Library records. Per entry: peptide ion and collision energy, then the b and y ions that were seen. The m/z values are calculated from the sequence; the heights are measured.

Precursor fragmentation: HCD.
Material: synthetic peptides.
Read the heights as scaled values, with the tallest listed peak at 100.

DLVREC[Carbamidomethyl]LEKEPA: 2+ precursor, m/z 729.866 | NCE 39
187.11[100] <y2>
229.12[10] <b2>
328.19[3] <b3>
387.18[3] <b6^2>
484.29[6] <b4>
613.33[5] <b5>
636.82[11] <b10^2>
773.36[11] <b6>
886.45[8] <b7>
1015.49[24] <b8>
1143.58[15] <b9>
1272.63[6] <b10>

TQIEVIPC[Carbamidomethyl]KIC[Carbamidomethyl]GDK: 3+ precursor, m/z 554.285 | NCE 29
147.11[7] <y1>
230.11[68] <b2>
319.16[2] <y3>
343.20[13] <b3>
472.24[2] <b4>
479.19[7] <y4>
489.23[72] <y8^2>
545.77[18] <y9^2>
571.31[5] <b5>
592.28[9] <y5>
595.31[6] <y10^2>
659.83[19] <y11^2>
716.37[43] <y12^2>
720.37[7] <y6>
780.40[1] <y13^2>
880.40[8] <y7>
977.45[100] <y8>
1090.54[8] <y9>
1189.61[5] <y10>

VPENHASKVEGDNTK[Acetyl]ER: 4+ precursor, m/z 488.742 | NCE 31
175.12[8] <y1>
197.13[1] <b2>
237.64[1] <y3^2>
288.16[6] <y4^2>
304.16[22] <y2>
474.27[31] <y3>
542.93[6] <y14^3>
575.31[19] <y4>
577.27[1] <b5>
585.95[5] <y15^3>
609.31[3] <y10^2>
618.30[100] <y16^3>
632.30[5] <b12^2>
652.83[7] <y11^2>
688.34[8] <y12^2>
689.36[17] <y5>
756.87[9] <y13^2>
804.38[6] <y6>
813.90[8] <y14^2>
861.41[21] <y7>
863.44[3] <b8>
878.42[4] <y15^2>
990.45[16] <y8>
1089.52[5] <y9>
1304.64[1] <y11>

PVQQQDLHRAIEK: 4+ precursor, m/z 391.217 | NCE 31
147.11[48] <y1>
197.13[39] <b2>
251.82[6] <y6^3>
276.16[27] <y2>
289.51[28] <y7^3>
308.69[13] <y5^2>
325.19[55] <b3>
377.22[100] <y6^2>
389.24[5] <y3>
413.23[2] <y10^3>
433.76[62] <y7^2>
453.25[33] <b4>
460.28[11] <y4>
473.74[9] <b8^2>
491.28[58] <y8^2>
555.31[10] <y9^2>
581.30[2] <b5>
587.31[3] <b10^2>
616.38[18] <y5>
619.34[6] <y10^2>
683.37[5] <y11^2>
696.33[7] <b6>
753.44[16] <y6>
866.52[5] <y7>
946.47[5] <b8>
981.55[2] <y8>

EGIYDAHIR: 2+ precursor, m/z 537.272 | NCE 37
175.12[31] <y1>
187.07[33] <b2>
248.65[7] <y4^2>
288.20[19] <y2>
300.16[8] <b3>
306.17[6] <y5^2>
387.70[20] <y6^2>
425.26[26] <y3>
444.24[2] <y7^2>
472.75[3] <y8^2>
496.30[92] <y4>
611.33[85] <y5>
774.39[100] <y6>
887.47[6] <y7>
944.49[6] <y8>

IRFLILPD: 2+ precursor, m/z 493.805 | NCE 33
231.10[100] <y2>
270.19[2] <b2>
344.18[4] <y3>
417.26[1] <b3>
530.34[10] <b4>
643.43[42] <b5>
756.51[59] <b6>

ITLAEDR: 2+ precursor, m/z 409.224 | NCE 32
175.12[35] <y1>
215.14[22] <b2>
290.15[29] <y2>
302.16[1] <y5^2>
419.19[13] <y3>
490.23[60] <y4>
603.31[100] <y5>
704.36[79] <y6>

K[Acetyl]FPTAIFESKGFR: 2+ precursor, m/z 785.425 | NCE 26
175.12[1] <y1>
318.18[21] <b2>
379.21[4] <y3>
578.31[1] <y10^2>
587.32[3] <b5>
594.34[4] <y5>
626.84[100] <y11^2>
700.37[12] <y12^2>
723.38[5] <y6>
870.45[14] <y7>
983.53[12] <y8>
1054.57[7] <y9>
1155.62[5] <y10>
1252.67[74] <y11>
1399.74[1] <y12>

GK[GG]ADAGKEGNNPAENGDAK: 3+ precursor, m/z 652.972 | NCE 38
147.11[21] <y1>
218.15[66] <y2>
300.17[23] <b2>
333.18[6] <y3>
371.20[18] <b3>
390.20[27] <y4>
401.19[16] <y8^2>
486.23[10] <b4>
504.24[28] <y5>
521.75[6] <b10^2>
557.27[12] <b5>
633.28[28] <y6>
672.31[8] <y13^2>
700.82[8] <y14^2>
704.32[25] <y7>
736.34[12] <y15^2>
784.36[16] <b15^2>
793.86[10] <y16^2>
801.37[100] <y8>
829.37[21] <y17^2>
915.42[13] <y9>
928.45[5] <b9>
1042.49[10] <b10>
1086.48[17] <y11>
1156.53[6] <b11>
1215.52[13] <y12>

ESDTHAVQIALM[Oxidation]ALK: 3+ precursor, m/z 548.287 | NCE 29
147.11[10] <y1>
217.08[3] <b2>
260.20[6] <y2>
296.18[6] <y5^2>
331.23[10] <y3>
331.70[10] <y6^2>
370.66[1] <b7^2>
388.24[4] <y7^2>
434.69[8] <b8^2>
478.27[24] <y4>
491.24[2] <b9^2>
526.75[2] <b10^2>
570.22[2] <b5>
591.35[62] <y5>
605.85[4] <y11^2>
641.25[7] <b6>
656.38[4] <y12^2>
662.39[100] <y6>
713.89[9] <y13^2>
740.32[14] <b7>
757.41[9] <y14^2>
775.47[47] <y7>
868.38[18] <b8>
903.53[10] <y8>
981.46[3] <b9>
1002.60[2] <y9>
1052.50[1] <b10>
1073.64[1] <y10>